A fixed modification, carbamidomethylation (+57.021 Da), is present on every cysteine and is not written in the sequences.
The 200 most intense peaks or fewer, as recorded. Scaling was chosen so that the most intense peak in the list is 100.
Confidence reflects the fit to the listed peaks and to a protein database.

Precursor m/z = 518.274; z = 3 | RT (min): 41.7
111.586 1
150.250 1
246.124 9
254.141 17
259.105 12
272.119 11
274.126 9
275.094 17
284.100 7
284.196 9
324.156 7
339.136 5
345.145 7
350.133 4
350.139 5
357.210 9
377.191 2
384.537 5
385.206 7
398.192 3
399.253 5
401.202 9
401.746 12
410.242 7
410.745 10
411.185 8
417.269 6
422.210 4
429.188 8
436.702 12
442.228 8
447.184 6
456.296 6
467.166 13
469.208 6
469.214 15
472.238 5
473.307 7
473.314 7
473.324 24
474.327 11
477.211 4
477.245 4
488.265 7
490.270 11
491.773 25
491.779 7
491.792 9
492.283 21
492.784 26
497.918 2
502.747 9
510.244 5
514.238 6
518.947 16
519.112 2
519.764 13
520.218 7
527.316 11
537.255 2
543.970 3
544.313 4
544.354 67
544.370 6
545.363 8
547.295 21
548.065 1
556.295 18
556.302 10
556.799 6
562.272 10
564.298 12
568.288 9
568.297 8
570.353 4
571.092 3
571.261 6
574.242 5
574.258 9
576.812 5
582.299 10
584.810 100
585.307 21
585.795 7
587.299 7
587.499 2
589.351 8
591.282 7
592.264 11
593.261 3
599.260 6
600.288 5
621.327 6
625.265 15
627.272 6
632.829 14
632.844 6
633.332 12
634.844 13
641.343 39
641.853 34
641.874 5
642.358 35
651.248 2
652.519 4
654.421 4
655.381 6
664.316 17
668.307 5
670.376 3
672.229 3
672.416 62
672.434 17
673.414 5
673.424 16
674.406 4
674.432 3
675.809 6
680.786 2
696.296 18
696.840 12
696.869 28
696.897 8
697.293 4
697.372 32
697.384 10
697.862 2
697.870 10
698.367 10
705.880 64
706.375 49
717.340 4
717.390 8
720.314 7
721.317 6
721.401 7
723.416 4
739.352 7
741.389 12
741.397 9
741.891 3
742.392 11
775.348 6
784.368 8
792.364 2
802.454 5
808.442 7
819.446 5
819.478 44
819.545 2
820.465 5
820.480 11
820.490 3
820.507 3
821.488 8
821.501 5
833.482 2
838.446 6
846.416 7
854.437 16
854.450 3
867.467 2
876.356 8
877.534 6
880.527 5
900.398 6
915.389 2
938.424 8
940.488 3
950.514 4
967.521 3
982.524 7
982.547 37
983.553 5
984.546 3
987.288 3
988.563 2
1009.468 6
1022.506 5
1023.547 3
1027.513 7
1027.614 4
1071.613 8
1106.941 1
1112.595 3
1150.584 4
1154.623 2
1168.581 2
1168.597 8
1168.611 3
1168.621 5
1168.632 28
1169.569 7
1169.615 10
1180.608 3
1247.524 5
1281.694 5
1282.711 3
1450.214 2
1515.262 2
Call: AAELGEYFQAGLRK [0.99]
Elemental formula: C70H109N19O21
Explained intensity: 39%
Bond coverage: 10 of 13
Protein match: ornithine aminotransferase (NEF87_004673, A0ABY6HXY3)
Residues: 330-343
Taxon: Candidatus Lokiarchaeum
Assigned peaks:
272.119,b3
350.133,internal GEY
357.210,a4
385.206,b4
410.242,y7++
442.228,b5
456.296,y4-NH3
473.324,y4
474.327,y4 iso1
491.779,y8++
544.354,y5
547.295,y9-H2O++
556.302,y9++
556.799,y9++ iso1
571.261,b6
584.810,y10++
585.307,y10++ iso1
632.829,y11-NH3++
633.332,y11-NH3++ iso1
641.343,y11++
655.381,y6-NH3
672.416,y6
673.414,y6 iso1
673.424,y6 iso1
674.432,y6 iso2
696.869,y12-H2O++
697.372,y12-NH3++
697.870,y12-NH3++ iso1
698.367,y12-NH3++ iso2
705.880,y12++
741.389,y13++
741.891,y13++ iso1
802.454,y7-NH3
819.478,y7
820.480,y7 iso1
821.488,y7 iso2
982.547,y8
983.553,y8 iso1
1009.468,b9
1150.584,y10-H2O
1168.597,y10
1281.694,y11

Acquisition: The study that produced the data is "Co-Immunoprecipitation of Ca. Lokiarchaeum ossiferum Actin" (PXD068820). The sample was prepared from Candidatus Lokiarchaeum ossiferum. Cleaved with trypsin. For these measurements the instrument was timsTOF HT.